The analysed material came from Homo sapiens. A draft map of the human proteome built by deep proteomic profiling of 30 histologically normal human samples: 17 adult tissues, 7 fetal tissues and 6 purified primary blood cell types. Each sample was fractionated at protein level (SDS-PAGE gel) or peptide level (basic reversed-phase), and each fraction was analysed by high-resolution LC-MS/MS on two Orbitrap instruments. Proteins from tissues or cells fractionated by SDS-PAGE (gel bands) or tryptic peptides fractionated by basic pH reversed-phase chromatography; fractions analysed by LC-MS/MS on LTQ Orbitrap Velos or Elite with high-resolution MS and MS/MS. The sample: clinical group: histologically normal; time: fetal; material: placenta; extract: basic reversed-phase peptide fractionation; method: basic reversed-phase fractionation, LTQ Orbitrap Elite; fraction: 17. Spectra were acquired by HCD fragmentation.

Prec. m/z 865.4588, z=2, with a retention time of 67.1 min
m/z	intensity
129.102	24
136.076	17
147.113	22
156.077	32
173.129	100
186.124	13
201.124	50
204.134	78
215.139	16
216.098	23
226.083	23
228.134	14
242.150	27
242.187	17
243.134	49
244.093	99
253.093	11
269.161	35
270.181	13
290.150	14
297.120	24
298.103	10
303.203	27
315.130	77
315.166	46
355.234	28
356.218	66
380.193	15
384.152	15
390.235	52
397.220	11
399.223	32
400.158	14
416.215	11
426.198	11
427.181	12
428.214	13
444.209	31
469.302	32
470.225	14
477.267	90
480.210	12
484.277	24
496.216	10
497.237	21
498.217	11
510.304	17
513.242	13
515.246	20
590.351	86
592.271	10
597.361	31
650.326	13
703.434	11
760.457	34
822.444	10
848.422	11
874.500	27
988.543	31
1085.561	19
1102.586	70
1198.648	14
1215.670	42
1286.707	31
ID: SINEALNNNGILSSVGK [0.99]
Modifications: none
Molecular formula: C72H124N22O27
Matched intensity: 68%
Measured neutral mass: 1728.903 Da
Peak labels:
* 129.10 = y1-H2O
* 147.11 = y1
* 173.13 = a2
* 186.12 = y2-H2O
* 201.12 = b2
* 204.13 = y2
* 216.10 = int(NE-CO)
* 226.08 = int(NE-H2O)
* 228.13 = int(IN)
* 244.09 = int(NE)
* 297.12 = int(NEA-H2O)
* 303.20 = y3
* 315.13 = int(NEA)
* 315.17 = b3
* 390.24 = y4
* 400.16 = int(NNNG)
* 416.22 = a4
* 426.20 = b4-H2O
* 427.18 = b4-NH3
* 428.21 = int(INEA)
* 444.21 = b4
* 477.27 = y5
* 497.24 = b5-H2O
* 498.22 = b5-NH3
* 515.25 = b5
* 590.35 = y6
* 703.43 = y7
* 760.46 = y8
* 874.50 = y9
* 988.54 = y10
* 1085.56 = y11-NH3
* 1102.59 = y11
* 1198.65 = y12-NH3
* 1215.67 = y12
* 1286.71 = y13